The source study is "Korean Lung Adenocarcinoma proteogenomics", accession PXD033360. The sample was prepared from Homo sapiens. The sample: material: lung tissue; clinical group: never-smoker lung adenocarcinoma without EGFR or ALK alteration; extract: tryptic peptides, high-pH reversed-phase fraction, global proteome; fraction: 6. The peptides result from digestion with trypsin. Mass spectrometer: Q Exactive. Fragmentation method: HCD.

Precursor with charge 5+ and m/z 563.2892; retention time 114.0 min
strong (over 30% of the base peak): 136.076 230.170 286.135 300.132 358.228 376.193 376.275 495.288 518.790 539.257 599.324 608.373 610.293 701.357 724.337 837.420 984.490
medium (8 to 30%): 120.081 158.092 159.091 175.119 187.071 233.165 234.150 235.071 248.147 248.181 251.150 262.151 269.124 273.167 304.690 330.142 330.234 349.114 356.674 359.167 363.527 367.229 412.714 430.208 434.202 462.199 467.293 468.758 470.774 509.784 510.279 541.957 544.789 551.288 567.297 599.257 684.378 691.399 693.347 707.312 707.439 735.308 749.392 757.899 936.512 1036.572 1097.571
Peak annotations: y1 at 175.119; y2 at 262.151; y3 at 376.193; y4 at 539.257; y5 at 610.293; y6 at 724.337; y7 at 837.420; y8 at 984.490; y9 at 1097.571; b1 at 358.228; b2 at 495.288; b2(2+) at 248.147; b3 at 608.373; b3(2+) at 304.690; b4 at 707.439; b6 at 936.512; b6(2+) at 468.758; y1-17 at 158.092; y3-17 at 359.167; y6-17 at 707.312; a1 at 330.234; a2 at 467.293; internal-HI at 251.150; internal-NPG at 269.124; Imm-F at 120.081; Imm-Y at 136.076; tag ion at 230.170
Match: (+229.16)-QHIVNDM(+15.99)NPGNLHLFINAYNSR, probability 0.98
Modified residues: a TMT 6/10/11-plex tag on the N-terminus and oxidation on M7 | Molecular formula: C120[13C]4H191N36[15N]O36S | Precursor mass error: +0.7 ppm | Taxon: Homo sapiens | Order not shown by the fragments: N5-D6, M7-H13